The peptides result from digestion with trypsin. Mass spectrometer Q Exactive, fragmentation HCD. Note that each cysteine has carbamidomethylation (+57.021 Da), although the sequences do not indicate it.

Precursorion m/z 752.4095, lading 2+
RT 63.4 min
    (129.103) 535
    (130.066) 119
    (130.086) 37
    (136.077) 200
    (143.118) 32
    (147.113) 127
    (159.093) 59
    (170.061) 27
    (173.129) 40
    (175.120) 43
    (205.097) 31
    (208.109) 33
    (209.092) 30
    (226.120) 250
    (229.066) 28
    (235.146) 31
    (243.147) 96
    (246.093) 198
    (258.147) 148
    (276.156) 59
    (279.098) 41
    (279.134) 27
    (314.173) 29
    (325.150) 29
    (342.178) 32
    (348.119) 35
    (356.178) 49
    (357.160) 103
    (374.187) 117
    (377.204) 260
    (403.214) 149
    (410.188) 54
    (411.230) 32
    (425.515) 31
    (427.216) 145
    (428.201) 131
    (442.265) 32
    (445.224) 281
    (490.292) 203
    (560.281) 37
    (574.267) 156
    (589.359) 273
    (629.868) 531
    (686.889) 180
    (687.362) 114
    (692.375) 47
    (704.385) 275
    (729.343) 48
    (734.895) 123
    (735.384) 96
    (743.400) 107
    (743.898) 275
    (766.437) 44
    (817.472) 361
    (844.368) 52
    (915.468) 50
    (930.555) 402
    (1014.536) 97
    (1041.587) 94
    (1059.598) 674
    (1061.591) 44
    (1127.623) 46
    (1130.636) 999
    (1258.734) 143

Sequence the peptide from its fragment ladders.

The precursor sits at m/z 752.4095 with charge 2+, so the neutral mass is 1502.804 Da.

y series, C-terminal end first, starting from the mass of water plus a proton (19.018):
y1 147.113: +128.095 = K
y2 276.156: +129.043 = E
y3 377.204: +101.048 = T
y4 490.292: +113.088 = L/I
y5 589.359: +99.067 = V
y6 704.385: +115.026 = D
y7 817.472: +113.087 = L/I
y8 930.555: +113.083 = L/I
y9 1059.598: +129.043 = E
y10 1130.636: +71.038 = A
y11 1258.734: +128.098 = K
From the last y ion up to MH+: 245.08 = a gap that fits M + N (order open)

b ions in order from the N-terminus, measured from a proton (1.007):
b2 246.093: +245.086 = a gap that fits M + N (order open)
b3 374.187: +128.094 = K
b4 445.224: +71.037 = A
b5 574.267: +129.043 = E
b ion 915.468: +341.201 = a gap (residues unknown)
b ion 1014.536: +99.068 = V
b ion 1127.623: +113.087 = L/I
Step from the last b ion to MH+ less water: 358.18 = a gap (residues unknown)

Putting the steps together: {245.086}KAELLDVLTEK. This is not a full sequence. L is written for L/I.

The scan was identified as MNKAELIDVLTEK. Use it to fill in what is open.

245.086: MN, 245.083 by calculation
The peptide's calculated mass is 1502.801 Da.

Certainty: 99%
Annotated peaks: 129.103 y1-H2O | 130.086 y1-NH3 | 147.113 y1 | 229.066 b2-NH3 | 243.147 NK internal | 246.093 b2 | 258.147 y2-H2O | 276.156 y2 | 314.173 AEL internal | 356.178 b3-H2O | 357.160 b3-NH3 | 374.187 b3 | 377.204 y3 | 427.216 b4-H2O | 428.201 b4-NH3 | 445.224 b4 | 490.292 y4 | 574.267 b5 | 589.359 y5 | 629.868 y11++ | 686.889 y12++ | 704.385 y6 | 743.400 precursor-H2O++ | 743.898 precursor-NH3++ | 817.472 y7 | 915.468 b8 | 930.555 y8 | 1014.536 b9 | 1041.587 y9-H2O | 1059.598 y9 | 1127.623 b10 | 1130.636 y10 | 1258.734 y11